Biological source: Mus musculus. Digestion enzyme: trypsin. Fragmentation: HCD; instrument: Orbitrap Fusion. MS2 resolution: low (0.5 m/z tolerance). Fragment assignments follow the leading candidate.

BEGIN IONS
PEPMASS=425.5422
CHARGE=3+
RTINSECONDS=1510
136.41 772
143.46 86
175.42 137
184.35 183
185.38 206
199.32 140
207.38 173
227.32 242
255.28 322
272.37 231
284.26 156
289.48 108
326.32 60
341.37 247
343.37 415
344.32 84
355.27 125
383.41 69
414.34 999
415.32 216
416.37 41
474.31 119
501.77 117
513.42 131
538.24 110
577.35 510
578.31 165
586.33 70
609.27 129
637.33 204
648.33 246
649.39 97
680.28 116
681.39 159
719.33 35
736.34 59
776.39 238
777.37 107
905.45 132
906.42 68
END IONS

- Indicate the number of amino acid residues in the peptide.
  Residue count: 14.

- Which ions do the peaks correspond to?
  136.41	imm. Y
175.42	y1
255.28	b4-H2O or y2-NH3
272.37	y2
289.48	y5 2+
326.32	y3-NH3
343.37	y3
414.34	y4
415.32	y4 13C
501.77	y10 2+
538.24	b7-H2O
577.35	y5
578.31	y5 13C
609.27	y13 2+ or b8-H2O
648.33	y6
649.39	y6 13C
680.28	b9-H2O
719.33	y7
776.39	y8
777.37	y8 13C
905.45	y9
906.42	y9 13C

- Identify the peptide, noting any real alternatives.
  GGSAPEGAAYAAPR
Estimated confidence: firm
Other possibilities: -

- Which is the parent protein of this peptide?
  Catenin delta-2 (Ctnnd2, O35927), residues 280 to 293.